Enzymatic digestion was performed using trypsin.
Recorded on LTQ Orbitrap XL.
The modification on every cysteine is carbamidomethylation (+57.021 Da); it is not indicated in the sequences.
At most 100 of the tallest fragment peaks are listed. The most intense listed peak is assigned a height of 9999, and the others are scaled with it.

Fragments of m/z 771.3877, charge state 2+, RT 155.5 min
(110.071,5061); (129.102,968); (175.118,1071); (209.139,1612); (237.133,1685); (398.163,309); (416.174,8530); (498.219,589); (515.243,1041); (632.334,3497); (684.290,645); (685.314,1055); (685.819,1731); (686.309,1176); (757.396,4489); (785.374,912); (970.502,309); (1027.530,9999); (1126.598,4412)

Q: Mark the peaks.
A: {"110.071": "imm(H)", "175.118": "y1", "209.139": "internal HV-CO", "237.133": "internal HV", "398.163": "b3-H2O", "416.174": "b3", "515.243": "b4", "632.334": "y11 2+", "686.309": "b6", "757.396": "y6", "785.374": "b7", "970.502": "y8", "1027.530": "y9", "1126.598": "y10"}

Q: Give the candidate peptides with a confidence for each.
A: MFHVGNVPVWAER
ID confidence: almost certain, 99%
Other candidates: none close

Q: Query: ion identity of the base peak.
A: The signal at m/z 1027.530 corresponds to y9, namely the last 9 residues (GNVPVWAER), charge 1+.

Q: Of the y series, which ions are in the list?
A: y1, y6, y8, y9, y10 and y11.